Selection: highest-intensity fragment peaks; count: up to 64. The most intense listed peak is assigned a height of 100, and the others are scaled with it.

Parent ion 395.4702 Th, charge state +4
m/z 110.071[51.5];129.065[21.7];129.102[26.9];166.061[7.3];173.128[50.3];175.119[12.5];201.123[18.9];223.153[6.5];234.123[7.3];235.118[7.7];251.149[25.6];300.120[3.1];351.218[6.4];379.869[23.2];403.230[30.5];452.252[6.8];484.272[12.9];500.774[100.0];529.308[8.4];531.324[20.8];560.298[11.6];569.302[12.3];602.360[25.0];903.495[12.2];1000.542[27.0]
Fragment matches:
- 110.071: imm H
- 129.065: b2
- 173.128: internal SL-CO
- 175.119: y1
- 201.123: internal SL
- 223.153: internal LH-CO
- 235.118: internal HP
- 251.149: internal LH
- 300.120: internal PSD
- 351.218: y6++
- 379.869: y10+++
- 403.230: y3
- 452.252: y8++
- 484.272: y13+++
- 500.774: y9++
- 531.324: y4
- 560.298: y10-H2O++
- 569.302: y10++
- 602.360: y5
- 903.495: y8
- 1000.542: y9
Potential peptides:
#1 GASLLHPSDVAKVER, 0.99
Chemical formula: C68H115N21O22 | Calculated mass: 1577.8526 Da | Error: -0.5 ppm | Intensity explained: 91% | Bonds covered: 9 of 14 | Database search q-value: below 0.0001 | Source protein: Large ribosomal subunit protein bL35 (rpmI, Q88K25) | Protein positions: 45-59 | Organism: Pseudomonas putida | Precursor neutral mass: 1577.852 Da

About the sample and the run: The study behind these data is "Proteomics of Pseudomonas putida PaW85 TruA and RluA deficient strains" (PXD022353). Organism(s): Pseudomonas putida KT2440. Recorded for this sample: strain: PaW85 (KT2440 isogenic); material: whole cells; genotype: wild type; medium: M9 glucose + casamino acids; time: mid-log phase. Enzyme: trypsin. The mass spectrometer used for acquisition was LTQ Orbitrap XL.